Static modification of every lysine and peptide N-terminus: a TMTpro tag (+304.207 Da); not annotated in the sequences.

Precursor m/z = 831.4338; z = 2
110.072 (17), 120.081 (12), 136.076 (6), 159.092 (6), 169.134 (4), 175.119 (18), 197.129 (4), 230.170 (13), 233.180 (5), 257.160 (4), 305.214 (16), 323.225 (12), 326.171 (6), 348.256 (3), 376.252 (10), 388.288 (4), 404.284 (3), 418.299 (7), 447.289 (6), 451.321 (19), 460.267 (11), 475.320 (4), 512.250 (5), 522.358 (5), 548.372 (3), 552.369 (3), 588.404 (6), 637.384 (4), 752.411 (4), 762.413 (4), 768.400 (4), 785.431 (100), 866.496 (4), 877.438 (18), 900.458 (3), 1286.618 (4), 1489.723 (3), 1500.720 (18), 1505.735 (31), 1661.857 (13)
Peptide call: AAWEDPVEWVR
How sure: 99%
Modified residues: only the fixed ones
Molecular formula: C71[13C]7H113N17[15N]2O21
Calculated mass: 1660.8534 Da
Error: -0.2 ppm
Explained intensity: 57%
Cleavages seen: 6 of 10
Protein's organism: Homo sapiens
Observed mass: 1660.853 Da
Residues whose order the peaks leave open: W3-E4, P6-E8, W9-V10
Fragment ions: 785.431 y6; 175.119 y1; 877.438 b5; 305.214 tag ion; 1661.857 precursor; 460.267 y3; 376.252 b1; 159.092 imm W; 447.289 b2; 326.171 PVE internal; 512.250 PVEW internal; 1286.618 y10; 257.160 y2-NH3; 768.400 y6-NH3; 762.413 b4; 197.129 PV internal; 169.134 PV-CO internal; 348.256 a1; 900.458 y7

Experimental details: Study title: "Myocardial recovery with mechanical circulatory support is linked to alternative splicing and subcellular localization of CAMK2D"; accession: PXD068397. The specimen is from Homo sapiens. The study seeks molecular signatures of myocardial recovery (reverse remodeling) after left ventricular assist device support in heart failure. Paired pre- and post-LVAD myocardial samples from responders and non-responders, plus non-failing control hearts, were profiled by RNA-seq and TMT proteomics and phosphoproteomics, with follow-up in rodent cardiomyocytes and engineered heart tissues. Cleavage enzyme: trypsin. Mass spectrometer: Q Exactive HF-X. Note that fragments of known charge are reported as if singly charged.